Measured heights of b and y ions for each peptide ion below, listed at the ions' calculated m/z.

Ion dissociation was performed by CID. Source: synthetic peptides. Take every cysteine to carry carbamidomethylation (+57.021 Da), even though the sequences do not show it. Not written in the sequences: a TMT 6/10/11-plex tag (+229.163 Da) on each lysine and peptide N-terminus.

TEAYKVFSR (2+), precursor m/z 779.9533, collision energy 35
254.648	33	y4++
262.151	50	y2+
331.218	333	b1+
409.219	150	y3+
433.276	83	y5++
460.260	816	b2+
508.288	216	y4+
514.808	83	y6++
526.313	383	b5++
531.298	400	b3+
550.327	816	y7++
575.847	566	b6++
614.848	216	y8++
649.381	932	b7++
692.897	916	b8++
694.361	483	b4+
865.546	366	y5+
1028.609	500	y6+
1051.619	366	b5+
1099.646	999	y7+
1150.687	366	b6+
1228.689	516	y8+
1297.756	183	b7+
1384.788	549	b8+

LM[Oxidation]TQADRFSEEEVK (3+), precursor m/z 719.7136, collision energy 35
376.276	200	y1+
475.344	200	y2+
604.387	400	y3+
626.840	999	y8++
733.429	200	y4+
841.898	400	b12++
905.460	400	b6+

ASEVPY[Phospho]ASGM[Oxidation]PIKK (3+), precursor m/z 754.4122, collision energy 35
376.276	30	y1+
472.339	80	y4++
517.282	40	b3+
574.367	10	y6++
616.350	70	b4+
617.883	20	y7++
733.534	999	y2+
774.917	10	y9++
823.443	40	y10++
872.977	30	y11++
943.670	50	y4+

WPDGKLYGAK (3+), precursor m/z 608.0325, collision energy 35
376.276	30	y1+
416.250	240	b1+
447.313	20	y2+
504.334	90	y3+
521.808	60	b5++
569.373	10	y6++
578.350	90	b6++
597.884	789	y7++
628.329	370	b3+
655.398	30	y8++
659.882	80	b7++
667.398	80	y4+
688.392	30	b8++
703.924	999	y9++
723.911	30	b9++
780.482	40	y5+

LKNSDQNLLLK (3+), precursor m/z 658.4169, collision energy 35
301.726	20	y3++
343.254	20	b1+
376.276	280	y1+
407.781	30	b3++
415.289	10	y5++
451.297	30	b4++
489.360	410	y2+
508.811	999	b5++
572.840	140	b6++
580.348	10	y8++
602.444	340	y3+
629.861	529	b7++
637.369	50	y9++
686.403	400	b8++
715.528	110	y4+
742.945	300	b9++
799.488	170	b10++
814.555	10	b3+
815.998	60	y10++
829.571	50	y5+
957.629	200	y6+
1016.614	50	b5+
1144.673	10	b6+
1159.688	70	y8+